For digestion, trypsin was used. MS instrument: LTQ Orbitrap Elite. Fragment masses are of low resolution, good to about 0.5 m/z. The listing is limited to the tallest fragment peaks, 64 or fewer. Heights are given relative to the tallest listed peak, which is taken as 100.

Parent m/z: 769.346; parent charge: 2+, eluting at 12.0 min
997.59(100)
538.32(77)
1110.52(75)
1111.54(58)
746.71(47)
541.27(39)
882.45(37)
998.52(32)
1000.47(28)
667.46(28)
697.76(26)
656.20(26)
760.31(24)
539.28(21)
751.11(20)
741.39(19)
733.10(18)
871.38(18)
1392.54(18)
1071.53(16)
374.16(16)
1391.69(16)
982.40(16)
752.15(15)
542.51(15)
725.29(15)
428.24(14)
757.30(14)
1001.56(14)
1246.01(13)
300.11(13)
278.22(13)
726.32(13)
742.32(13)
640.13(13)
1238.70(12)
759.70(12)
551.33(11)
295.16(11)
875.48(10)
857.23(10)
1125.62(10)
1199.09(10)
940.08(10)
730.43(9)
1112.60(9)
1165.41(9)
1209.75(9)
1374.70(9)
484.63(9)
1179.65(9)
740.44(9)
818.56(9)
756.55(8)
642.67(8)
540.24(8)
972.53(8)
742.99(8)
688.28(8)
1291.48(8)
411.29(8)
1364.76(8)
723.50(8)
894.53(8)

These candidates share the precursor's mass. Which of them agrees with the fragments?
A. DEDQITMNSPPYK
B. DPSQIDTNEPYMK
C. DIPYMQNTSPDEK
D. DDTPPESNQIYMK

DPSQIDTNEPYMK, candidate B.

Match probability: 99%
Marked peaks:
  278.22 y2
  538.32 y4
  667.46 y5
  882.45 y7
  997.59 y8
  1110.52 y9
  1238.70 y10
  300.11 b3
  428.24 b4
  541.27 b5
  656.20 b6
  757.30 b7
  871.38 b8
  1000.47 b9
  1391.69 b12
  411.29 b4-NH3
  740.44 b7-NH3
  982.40 b9-H2O
  760.31 precursor-H2O++
  539.28 y4 M+1
  998.52 y8 M+1
  1001.56 b9 M+1
  1111.54 y9 M+1